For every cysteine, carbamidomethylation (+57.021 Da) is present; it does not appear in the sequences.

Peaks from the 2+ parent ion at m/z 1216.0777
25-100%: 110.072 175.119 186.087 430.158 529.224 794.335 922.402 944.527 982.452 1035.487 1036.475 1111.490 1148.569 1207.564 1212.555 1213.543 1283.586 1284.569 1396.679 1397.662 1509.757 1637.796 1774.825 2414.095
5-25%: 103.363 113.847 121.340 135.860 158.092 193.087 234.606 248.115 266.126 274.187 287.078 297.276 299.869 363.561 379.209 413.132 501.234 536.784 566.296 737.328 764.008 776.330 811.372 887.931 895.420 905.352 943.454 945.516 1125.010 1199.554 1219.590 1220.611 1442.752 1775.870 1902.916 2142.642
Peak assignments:
* 110.072 = Imm-H
* 158.092 = a2
* 175.119 = y1
* 186.087 = b2
* 266.126 = int(QH)
* 274.187 = y2
* 379.209 = int(HQI)
* 413.132 = b4-NH3
* 430.158 = b4
* 529.224 = b5
* 566.296 = y4
* 776.330 = b7-H2O
* 794.335 = b7
* 887.931 = y15^2+
* 895.420 = y7
* 922.402 = b8
* 943.454 = y16-NH3^2+
* 982.452 = y8
* 1035.487 = b9
* 1111.490 = y9
* 1148.569 = b10
* 1207.564 = prec-NH3^2+
* 1212.555 = y10
* 1219.590 = b11
* 1283.586 = y11
* 1396.679 = y12
* 1509.757 = y13
* 1637.796 = y14
* 1902.916 = y16
Suggested sequence: NAEDVQHQILATESSNQEYVR
P(correct): 0.99
Not ruled out: none in contention
Chemical formula: C101H159N31O39; Theoretical neutral mass: 2430.1411 Da; Mass error: -0.1 ppm; Share of listed intensity explained: 69%; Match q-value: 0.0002; Measured neutral mass: 2430.141 Da; Order taken from the database: N1-A2, E3-D4, S15-Q17, E18-Y19

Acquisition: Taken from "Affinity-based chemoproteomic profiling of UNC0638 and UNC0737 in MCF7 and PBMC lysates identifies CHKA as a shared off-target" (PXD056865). Origin (species): Homo sapiens. Sample details: strain: MCF7; material: whole cell lysate; extract: affinity pull-down on immobilised UNC0965 (biotinylated UNC0638). Enzyme used for proteolysis: trypsin. What were the spectra measured on? Q Exactive. Charge deconvolution was applied to those fragments whose charge was readable.